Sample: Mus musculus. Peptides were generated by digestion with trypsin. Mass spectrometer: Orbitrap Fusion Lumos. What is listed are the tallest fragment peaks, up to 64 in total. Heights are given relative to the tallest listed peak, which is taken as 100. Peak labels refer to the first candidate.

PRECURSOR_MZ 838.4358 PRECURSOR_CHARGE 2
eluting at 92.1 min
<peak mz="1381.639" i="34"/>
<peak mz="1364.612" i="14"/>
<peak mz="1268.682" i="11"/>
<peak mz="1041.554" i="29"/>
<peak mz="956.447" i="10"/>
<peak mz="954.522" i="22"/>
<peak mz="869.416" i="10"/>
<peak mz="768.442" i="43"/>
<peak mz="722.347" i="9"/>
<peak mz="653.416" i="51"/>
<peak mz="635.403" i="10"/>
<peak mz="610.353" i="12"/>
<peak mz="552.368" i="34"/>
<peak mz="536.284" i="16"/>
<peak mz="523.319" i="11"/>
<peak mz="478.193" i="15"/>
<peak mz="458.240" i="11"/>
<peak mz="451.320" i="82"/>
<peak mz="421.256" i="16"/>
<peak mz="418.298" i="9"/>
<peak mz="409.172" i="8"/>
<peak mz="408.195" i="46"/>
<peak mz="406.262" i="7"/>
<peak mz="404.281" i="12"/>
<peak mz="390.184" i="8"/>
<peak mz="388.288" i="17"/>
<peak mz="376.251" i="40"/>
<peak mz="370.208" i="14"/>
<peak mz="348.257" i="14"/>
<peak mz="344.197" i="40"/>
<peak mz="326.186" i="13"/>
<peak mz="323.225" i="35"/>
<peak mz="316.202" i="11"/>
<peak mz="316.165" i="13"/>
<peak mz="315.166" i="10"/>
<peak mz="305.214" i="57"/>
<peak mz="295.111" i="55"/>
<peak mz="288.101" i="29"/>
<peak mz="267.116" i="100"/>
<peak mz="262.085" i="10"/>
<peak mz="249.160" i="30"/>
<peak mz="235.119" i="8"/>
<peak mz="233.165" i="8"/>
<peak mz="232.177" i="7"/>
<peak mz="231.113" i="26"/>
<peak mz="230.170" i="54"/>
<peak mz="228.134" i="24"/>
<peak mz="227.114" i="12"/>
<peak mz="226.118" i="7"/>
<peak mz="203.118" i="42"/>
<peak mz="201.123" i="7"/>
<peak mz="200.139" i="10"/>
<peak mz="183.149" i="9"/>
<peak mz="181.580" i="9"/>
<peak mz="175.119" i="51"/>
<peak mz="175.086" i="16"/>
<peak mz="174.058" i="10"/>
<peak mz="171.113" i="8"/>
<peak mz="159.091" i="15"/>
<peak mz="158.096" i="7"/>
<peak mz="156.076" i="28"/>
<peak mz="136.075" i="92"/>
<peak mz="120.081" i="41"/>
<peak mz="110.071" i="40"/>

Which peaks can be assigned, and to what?
451.320 y1
552.368 y2
653.416 y3
768.442 y4
954.522 y5
1041.554 y6
1268.682 y9
295.111 b2
408.195 b3
635.403 y3-H2O
231.113 b2-CH4SO
344.197 b3-CH4SO
390.184 b3-H2O
458.240 b5-CH4SO
267.116 a2
228.134 int. IGG
315.166 int. GGLS
120.081 immonium F
159.091 immonium W
305.214 tag ion

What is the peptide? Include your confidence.
M[Oxidation]FIGGLSWDTTK[TMTpro], probability 0.99

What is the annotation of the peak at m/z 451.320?
Peak at m/z 451.320, assigned y1: the last residue (K), charge 1+.